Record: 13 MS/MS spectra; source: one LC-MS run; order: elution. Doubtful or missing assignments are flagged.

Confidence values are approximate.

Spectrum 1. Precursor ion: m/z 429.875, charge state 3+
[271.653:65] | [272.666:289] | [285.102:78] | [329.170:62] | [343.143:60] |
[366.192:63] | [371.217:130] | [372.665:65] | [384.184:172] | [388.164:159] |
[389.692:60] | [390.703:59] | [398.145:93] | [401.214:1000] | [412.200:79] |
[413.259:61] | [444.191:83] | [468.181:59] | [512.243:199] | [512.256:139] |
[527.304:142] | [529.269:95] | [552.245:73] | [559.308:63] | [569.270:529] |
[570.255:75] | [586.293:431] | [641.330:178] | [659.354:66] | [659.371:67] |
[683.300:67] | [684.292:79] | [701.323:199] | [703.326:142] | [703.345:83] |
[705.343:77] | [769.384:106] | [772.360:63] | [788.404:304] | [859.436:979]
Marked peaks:
384.184: y3-NH3
388.164: internal YHS
401.214: y3
412.200: b3-NH3
512.243: y4-NH3
529.269: y4
569.270: y5-NH3
586.293: y5
683.300: y6-H2O
684.292: y6-NH3
701.323: y6
772.360: y7
Peptide call: KYHSAN(+0.98)GQPER (99%)
Theoretical neutral mass: 1286.6004 Da
Share of listed intensity explained: 45%
From protein: Acetylornithine aminotransferase 2 (argD2, Q9A652)
Species: Caulobacter vibrioides

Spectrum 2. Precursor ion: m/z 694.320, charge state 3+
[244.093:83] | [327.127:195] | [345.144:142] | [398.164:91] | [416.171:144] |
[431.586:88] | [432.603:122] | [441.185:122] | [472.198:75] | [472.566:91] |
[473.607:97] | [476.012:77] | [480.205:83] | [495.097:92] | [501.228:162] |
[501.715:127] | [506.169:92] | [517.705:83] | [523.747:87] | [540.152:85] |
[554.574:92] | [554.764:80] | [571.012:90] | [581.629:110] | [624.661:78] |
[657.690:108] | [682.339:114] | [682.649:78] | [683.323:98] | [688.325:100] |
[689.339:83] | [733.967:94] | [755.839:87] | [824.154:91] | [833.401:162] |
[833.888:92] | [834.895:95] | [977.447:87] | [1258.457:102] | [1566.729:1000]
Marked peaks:
244.093: b2
327.127: b3-H2O
345.144: b3
398.164: b4-H2O
688.325: prec-H2O^3+
833.401: y16^2+
1566.729: y15
Peptide call: (+57.02)-ADTAVGATTEPEHGGDPSRR (35%)

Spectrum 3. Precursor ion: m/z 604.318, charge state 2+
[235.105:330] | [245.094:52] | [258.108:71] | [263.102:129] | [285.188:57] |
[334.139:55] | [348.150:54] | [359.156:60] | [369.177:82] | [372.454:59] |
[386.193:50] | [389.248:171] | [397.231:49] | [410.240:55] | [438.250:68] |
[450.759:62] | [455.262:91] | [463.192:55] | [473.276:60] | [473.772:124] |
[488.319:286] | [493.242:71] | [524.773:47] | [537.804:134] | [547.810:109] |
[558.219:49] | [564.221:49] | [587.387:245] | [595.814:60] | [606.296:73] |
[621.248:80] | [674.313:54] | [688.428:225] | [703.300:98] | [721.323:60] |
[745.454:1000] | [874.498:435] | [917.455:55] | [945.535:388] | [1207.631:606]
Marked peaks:
235.105: a2
245.094: b2-H2O
258.108: internal AEG
263.102: b2
334.139: b3
359.156: internal AEGT
389.248: y3
473.276: y9^2+
488.319: y4
537.804: y10-H2O^2+
587.387: y5
621.248: b6
688.428: y6
745.454: y7
874.498: y8
945.535: y9
1207.631: prec
Peptide call: DFAEGTVVK(+57.02)GK (65%); alternatively DFAEGTVVKGK(+57.02) (5%)
Positional isomers that this scan does not fully resolve.

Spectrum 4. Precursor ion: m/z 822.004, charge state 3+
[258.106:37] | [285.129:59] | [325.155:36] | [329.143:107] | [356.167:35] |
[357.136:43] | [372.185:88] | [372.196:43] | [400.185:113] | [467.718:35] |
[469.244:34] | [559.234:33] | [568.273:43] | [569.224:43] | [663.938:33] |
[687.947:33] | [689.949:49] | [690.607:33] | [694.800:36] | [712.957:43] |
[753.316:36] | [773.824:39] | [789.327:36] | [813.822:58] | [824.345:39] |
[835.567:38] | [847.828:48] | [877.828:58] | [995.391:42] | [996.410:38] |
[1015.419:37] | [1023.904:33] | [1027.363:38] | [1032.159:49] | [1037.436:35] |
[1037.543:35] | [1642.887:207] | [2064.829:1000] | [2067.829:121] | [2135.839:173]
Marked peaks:
258.106: b3
329.143: b4
372.185: a5
400.185: b5
568.273: b7
1027.363: y10
2064.829: y21
2135.839: y22
Peptide call: AGEAAPAAAETPAEEAPAAETEEGEG with a potassium ion in place of a proton (+37.956 Da); the site is not settled (40%)

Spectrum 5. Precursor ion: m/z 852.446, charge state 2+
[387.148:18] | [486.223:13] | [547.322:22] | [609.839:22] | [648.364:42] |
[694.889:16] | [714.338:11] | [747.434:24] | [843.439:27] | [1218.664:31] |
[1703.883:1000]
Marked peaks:
387.148: b4
486.223: b5
547.322: y5
609.839: y11^2+
648.364: y6
694.889: y13^2+
714.338: b7
747.434: y7
843.439: prec-H2O^2+
1218.664: y11
1703.883: prec
Peptide call: EADAVEVDKVTVTATR (90%)
Theoretical neutral mass: 1702.8737 Da
Share of listed intensity explained: 100%
From protein: TonB-dependent outer membrane channel HutA (hutA, A0A0H3CA06)
Species: Caulobacter vibrioides
Peptide ends: one end was not made by the enzyme

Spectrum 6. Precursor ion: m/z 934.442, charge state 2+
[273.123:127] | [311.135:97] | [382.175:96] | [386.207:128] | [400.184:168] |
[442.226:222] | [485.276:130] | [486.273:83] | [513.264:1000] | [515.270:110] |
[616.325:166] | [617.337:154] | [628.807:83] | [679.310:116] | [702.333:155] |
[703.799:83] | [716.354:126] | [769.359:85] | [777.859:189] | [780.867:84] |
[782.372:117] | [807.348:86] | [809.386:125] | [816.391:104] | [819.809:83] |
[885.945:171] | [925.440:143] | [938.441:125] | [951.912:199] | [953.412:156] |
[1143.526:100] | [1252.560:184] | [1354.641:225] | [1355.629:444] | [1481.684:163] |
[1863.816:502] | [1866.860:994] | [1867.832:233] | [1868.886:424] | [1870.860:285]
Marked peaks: no assignments
Peptide call: no reliable match

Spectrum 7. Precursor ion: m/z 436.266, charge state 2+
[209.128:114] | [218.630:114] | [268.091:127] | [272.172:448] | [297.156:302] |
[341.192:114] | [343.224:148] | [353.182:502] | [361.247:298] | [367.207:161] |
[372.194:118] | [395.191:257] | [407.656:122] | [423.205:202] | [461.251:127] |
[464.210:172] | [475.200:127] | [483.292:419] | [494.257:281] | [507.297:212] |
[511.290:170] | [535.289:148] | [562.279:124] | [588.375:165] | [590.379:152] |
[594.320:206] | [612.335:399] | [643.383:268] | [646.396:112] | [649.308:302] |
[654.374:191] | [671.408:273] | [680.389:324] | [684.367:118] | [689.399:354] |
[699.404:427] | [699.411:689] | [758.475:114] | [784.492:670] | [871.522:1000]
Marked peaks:
361.247: y3
483.292: a5
494.257: b5-NH3
511.290: b5
588.375: y5
594.320: b6-H2O
612.335: b6
654.374: y6-NH3
671.408: y6
784.492: y7
871.522: prec
Peptide call: SLT(-18.01)NLTLK (90%)
Theoretical neutral mass: 870.5175 Da
Share of listed intensity explained: 39%
From protein: Glutamyl-tRNA(Gln) amidotransferase subunit A (gatA, B8GZJ5)
Species: Caulobacter vibrioides

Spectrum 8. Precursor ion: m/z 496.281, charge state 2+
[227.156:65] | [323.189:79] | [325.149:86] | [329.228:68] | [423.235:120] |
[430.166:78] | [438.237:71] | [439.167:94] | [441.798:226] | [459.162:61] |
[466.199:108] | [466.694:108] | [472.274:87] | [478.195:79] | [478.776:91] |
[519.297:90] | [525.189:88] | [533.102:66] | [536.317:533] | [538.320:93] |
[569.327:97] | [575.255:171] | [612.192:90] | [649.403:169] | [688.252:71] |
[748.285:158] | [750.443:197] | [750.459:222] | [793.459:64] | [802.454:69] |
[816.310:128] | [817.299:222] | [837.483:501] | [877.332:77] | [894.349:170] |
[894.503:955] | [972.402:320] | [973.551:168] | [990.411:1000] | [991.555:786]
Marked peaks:
325.149: b4-H2O
423.235: y3
438.237: b5-H2O
519.297: y4-NH3
536.317: y4
569.327: b6
649.403: y5
750.443: y6
837.483: y7
894.503: y8
991.555: prec
Peptide call: PGSTLLTFR (80%); alternatively PGSTILTFR (15%)
These differ only by I and L, which have the same mass.

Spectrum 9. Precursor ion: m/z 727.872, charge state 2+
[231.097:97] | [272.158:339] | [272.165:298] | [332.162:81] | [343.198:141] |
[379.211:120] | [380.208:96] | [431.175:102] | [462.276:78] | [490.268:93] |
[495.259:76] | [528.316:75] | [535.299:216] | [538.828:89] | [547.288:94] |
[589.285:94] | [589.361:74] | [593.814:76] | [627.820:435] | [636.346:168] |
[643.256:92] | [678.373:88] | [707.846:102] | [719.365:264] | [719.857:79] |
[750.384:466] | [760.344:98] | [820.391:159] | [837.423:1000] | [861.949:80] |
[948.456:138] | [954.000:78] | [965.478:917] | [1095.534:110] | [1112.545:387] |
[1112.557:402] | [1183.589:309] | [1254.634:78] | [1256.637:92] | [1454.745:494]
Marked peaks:
272.158: b3
343.198: b4
379.211: y3
462.276: a5
490.268: b5
535.299: y5
627.820: y12^2+
636.346: y6
719.365: prec-NH3^2+
750.384: y7
820.391: y8-NH3
837.423: y8
948.456: y9-NH3
965.478: y9
1095.534: y10-NH3
1112.545: y10
1183.589: y11
1254.634: y12
1454.745: prec
Peptide call: SLAAFQSNTGVGFR (99%)
Theoretical neutral mass: 1453.7314 Da
Share of listed intensity explained: 71%
From protein: TonB-dependent receptor (CCNA_00210, A0A0H3C4Q2)
Species: Caulobacter vibrioides
Peptide ends: one end was not made by the enzyme

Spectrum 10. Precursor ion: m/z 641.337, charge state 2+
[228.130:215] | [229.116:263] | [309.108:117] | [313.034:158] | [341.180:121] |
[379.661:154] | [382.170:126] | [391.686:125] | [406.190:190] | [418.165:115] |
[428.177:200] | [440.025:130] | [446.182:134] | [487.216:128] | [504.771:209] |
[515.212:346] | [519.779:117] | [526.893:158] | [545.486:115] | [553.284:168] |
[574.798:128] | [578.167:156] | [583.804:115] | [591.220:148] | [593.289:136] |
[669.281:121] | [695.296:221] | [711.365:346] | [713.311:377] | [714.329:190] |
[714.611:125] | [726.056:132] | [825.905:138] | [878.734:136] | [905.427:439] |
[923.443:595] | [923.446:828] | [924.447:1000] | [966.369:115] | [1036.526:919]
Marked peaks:
229.116: y2-NH3
428.177: b4
487.216: a5
515.212: b5
695.296: b7-H2O
713.311: b7
905.427: b9-H2O
923.446: b9
1036.526: b10
Peptide call: DPTNSPTPLIQV (80%)

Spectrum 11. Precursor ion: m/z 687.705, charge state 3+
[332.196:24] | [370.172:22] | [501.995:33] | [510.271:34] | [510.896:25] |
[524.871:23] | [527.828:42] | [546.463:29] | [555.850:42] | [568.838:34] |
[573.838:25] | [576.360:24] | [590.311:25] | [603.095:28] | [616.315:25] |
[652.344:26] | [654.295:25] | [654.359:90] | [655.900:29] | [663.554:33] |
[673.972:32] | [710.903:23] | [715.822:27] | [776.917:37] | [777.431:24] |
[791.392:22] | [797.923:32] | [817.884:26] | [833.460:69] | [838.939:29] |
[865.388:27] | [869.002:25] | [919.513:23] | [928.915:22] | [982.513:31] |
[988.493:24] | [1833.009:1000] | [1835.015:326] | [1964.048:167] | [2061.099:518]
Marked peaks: no assignments
Peptide call: no confident match

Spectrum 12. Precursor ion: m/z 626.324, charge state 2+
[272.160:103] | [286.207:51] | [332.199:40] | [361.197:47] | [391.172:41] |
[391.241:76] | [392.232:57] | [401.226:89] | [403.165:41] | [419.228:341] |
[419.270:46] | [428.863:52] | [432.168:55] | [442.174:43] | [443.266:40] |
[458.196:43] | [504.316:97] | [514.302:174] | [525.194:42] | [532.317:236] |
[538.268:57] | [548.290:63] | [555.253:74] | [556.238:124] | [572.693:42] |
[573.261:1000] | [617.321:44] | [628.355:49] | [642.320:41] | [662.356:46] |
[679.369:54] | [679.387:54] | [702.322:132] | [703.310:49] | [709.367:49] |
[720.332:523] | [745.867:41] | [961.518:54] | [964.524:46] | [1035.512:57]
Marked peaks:
272.160: b3
332.199: internal IAF
401.226: b4-H2O
419.228: b4
458.196: y5-H2O
504.316: a5
514.302: b5-H2O
532.317: b5
555.253: y6-H2O
556.238: y6-NH3
573.261: y6
617.321: prec-H2O^2+
679.387: b6
702.322: y7-H2O
703.310: y7-NH3
720.332: y7
961.518: b9
Peptide call: SIAFIFPGQGSQ (90%)
Theoretical neutral mass: 1250.6295 Da
Share of listed intensity explained: 74%
From protein: Malonyl CoA-acyl carrier protein transacylase (CCNA_01746, A0A0H3C853)
Species: Caulobacter vibrioides
Peptide ends: one end was not made by the enzyme

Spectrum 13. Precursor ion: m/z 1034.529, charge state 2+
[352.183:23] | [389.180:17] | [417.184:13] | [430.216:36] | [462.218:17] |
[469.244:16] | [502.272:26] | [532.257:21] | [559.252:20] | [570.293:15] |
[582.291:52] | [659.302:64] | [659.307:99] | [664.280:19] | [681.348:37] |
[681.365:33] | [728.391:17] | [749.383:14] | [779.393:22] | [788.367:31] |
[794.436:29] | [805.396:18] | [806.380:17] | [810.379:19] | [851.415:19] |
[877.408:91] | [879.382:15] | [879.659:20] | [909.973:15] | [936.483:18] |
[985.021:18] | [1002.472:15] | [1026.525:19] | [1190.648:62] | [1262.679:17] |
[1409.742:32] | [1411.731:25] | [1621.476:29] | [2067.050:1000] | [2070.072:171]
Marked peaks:
417.184: b4
582.291: y5
659.307: b6
681.348: y6
788.367: b7-H2O
794.436: y7
806.380: b7
877.408: b8
1190.648: y11
2067.050: prec
Peptide call: TPSMLEFAPDALIVNSFSK as its M+1 isotope (90%)
Theoretical neutral mass: 2066.0394 Da
Share of listed intensity explained: 64%
From protein: Aminotransferase (CCNA_02539, A0A0H3CCD5)
Species: Caulobacter vibrioides

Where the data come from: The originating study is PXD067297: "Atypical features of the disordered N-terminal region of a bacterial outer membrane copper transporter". Sampled organism(s): Caulobacter vibrioides NA1000. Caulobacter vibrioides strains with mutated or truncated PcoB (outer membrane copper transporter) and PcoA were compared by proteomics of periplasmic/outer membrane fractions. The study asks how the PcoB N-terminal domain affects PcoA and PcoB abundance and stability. Cleaved with trypsin. Run on timsTOF Pro.